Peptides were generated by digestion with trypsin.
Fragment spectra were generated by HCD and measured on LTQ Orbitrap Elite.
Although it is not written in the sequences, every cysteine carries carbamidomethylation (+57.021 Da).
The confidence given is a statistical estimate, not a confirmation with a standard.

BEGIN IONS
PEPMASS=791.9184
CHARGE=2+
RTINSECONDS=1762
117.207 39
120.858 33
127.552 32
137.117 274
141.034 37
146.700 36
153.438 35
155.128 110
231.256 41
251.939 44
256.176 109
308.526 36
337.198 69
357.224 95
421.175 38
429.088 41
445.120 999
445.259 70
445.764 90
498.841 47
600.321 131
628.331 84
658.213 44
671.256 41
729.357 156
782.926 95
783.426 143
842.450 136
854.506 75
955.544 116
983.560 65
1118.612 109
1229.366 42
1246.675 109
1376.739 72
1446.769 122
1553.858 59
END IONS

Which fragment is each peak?
y1 155.128; y2 256.176; y3 357.224; y6 729.357; b3 337.198; y1-H2O 137.117; precursor-H2O++ 782.926; precursor-H2O++ isotope 783.426

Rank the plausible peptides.
1) K[Label:13C(6)15N(2)]AEQYLLENETTK[Label:13C(6)15N(2)] (confidence 0.99)

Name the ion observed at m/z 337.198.
The peak at m/z 337.198 comes from b3, that is, the first 3 residues (KAE), charge 1+.

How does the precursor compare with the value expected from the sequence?
Theoretical m/z 791.9183; mass error +0.1 ppm.

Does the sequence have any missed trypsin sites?
None were missed.